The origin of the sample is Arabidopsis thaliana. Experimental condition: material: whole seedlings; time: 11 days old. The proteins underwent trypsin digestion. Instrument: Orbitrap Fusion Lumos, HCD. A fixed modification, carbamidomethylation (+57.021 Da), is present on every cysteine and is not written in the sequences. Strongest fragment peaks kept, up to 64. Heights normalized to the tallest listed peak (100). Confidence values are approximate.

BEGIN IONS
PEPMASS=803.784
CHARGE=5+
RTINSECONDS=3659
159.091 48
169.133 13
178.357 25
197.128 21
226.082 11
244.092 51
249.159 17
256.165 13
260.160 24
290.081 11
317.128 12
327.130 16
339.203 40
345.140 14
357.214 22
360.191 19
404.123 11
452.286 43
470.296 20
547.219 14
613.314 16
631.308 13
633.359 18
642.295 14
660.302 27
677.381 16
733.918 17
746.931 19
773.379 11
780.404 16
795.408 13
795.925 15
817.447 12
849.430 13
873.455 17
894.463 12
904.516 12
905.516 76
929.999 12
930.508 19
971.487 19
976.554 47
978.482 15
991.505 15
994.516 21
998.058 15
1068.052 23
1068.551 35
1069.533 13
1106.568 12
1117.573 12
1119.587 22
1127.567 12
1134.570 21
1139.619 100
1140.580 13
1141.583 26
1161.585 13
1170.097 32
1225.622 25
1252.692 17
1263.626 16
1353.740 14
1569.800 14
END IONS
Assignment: DQTMALINEACENWGFFEIVNHGLPHDLMDKIEK
Est. probability: 90%
Chemical formula: C177H268N46O55S3
Calculated monoisotopic mass: 4013.8750 Da
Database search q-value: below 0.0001
Neutral mass: 4013.884 Da
Peak assignments:
- 991.505: y8
- 1225.622: y10
- 613.314: y10²⁺
- 873.455: y15²⁺
- 929.999: y16²⁺
- 994.516: y17²⁺
- 1068.052: y18²⁺
- 1141.583: y19²⁺
- 1170.097: y20²⁺
- 780.404: y20³⁺
- 244.092: b2
- 345.140: b3
- 547.219: b5
- 660.302: b6
- 773.379: b7
- 1161.585: y20-NH3²⁺
- 226.082: b2-H2O
- 327.130: b3-H2O
- 642.295: b6-H2O
- 357.214: internal-DKI
- 404.123: internal-CEN
- 159.091: immonium W
- 930.508: y16²⁺ iso1
- 1068.551: y18²⁺ iso1